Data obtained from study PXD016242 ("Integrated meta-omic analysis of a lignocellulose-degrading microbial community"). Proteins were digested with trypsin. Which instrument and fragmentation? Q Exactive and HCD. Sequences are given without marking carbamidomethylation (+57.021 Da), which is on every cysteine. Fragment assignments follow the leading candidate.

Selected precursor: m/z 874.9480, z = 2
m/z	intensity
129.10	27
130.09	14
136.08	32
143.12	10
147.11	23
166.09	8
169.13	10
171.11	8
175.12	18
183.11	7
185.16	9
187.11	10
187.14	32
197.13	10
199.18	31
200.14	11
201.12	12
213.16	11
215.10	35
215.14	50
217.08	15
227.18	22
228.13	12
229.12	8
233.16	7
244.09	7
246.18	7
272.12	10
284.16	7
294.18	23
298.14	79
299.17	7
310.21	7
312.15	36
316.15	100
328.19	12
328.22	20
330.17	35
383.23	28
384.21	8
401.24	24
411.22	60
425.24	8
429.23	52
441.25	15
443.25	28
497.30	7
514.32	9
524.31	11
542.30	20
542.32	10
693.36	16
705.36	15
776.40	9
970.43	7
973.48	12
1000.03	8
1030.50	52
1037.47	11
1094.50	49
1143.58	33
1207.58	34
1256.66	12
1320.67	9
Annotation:
m/z 147.11: y1 +K
m/z 294.18: y2 +F
m/z 441.25: y3 +F
m/z 542.30: y4 +T
m/z 705.36: y5 +Y
m/z 776.40: y6 +A
m/z 1037.47: y9 +GGM(+15.99)
m/z 1094.50: y10 +G
m/z 1320.67: y12 +II
m/z 215.10: b2 +VD
m/z 316.15: b3 +T
m/z 429.23: b4 +L
m/z 542.32: b5 +I
m/z 129.10: y1-H2O
m/z 130.09: y1-NH3
m/z 973.48: y9-CH4SO
m/z 1030.50: y10-CH4SO
m/z 1143.58: y11-CH4SO
m/z 1256.66: y12-CH4SO
m/z 298.14: b3-H2O
m/z 411.22: b4-H2O
m/z 524.31: b5-H2O
m/z 187.11: a2
m/z 401.24: a4
m/z 514.32: a5
m/z 143.12: int(IG-CO)
m/z 171.11: int(IG)
m/z 187.14: int(TL-CO)
m/z 197.13: int(TL-H2O)
m/z 199.18: int(LI-CO)
m/z 215.14: int(TL)
m/z 217.08: int(DT)
m/z 227.18: int(LI)
m/z 228.13: int(IGG)
m/z 310.21: int(TLI-H2O)
m/z 312.15: int(DTL-H2O)
m/z 328.22: int(TLI)
m/z 330.17: int(DTL)
m/z 443.25: int(DTLI)
m/z 136.08: immonium Y
Plausible peptides: {"VDTLIIGGGM(+15.99)AYTFFK": "99%"}
Intensity explained: 80% | Residues whose order the peaks leave open: V1-D2, G8-M10